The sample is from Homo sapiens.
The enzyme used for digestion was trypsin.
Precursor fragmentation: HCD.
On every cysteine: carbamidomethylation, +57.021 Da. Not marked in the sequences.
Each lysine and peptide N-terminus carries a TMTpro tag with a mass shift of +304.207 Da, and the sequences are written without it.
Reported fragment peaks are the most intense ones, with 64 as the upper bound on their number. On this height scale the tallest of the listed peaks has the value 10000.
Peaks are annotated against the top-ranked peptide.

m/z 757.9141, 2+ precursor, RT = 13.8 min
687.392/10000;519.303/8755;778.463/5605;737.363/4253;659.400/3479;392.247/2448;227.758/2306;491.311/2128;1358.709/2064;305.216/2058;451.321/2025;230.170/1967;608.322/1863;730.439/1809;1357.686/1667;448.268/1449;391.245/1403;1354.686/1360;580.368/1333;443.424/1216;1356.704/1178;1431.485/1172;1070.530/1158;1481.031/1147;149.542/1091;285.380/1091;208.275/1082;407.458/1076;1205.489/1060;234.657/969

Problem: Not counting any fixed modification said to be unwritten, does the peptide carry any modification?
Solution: No.

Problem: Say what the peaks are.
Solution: 305.216 (cleaved tag), 392.247 (b1), 451.321 (y1), 580.368 (y2), 608.322 (b3), 737.363 (b4), 778.463 (y4)

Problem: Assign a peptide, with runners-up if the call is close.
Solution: SSEEPTEK
Chance of being right: 0.98

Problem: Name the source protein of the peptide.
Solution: Cip1-interacting zinc finger protein (CIZ1, Q9ULV3), residues 264 to 271.

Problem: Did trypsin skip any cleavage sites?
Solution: Zero missed sites.

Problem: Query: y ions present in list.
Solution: y1, y2 and y4.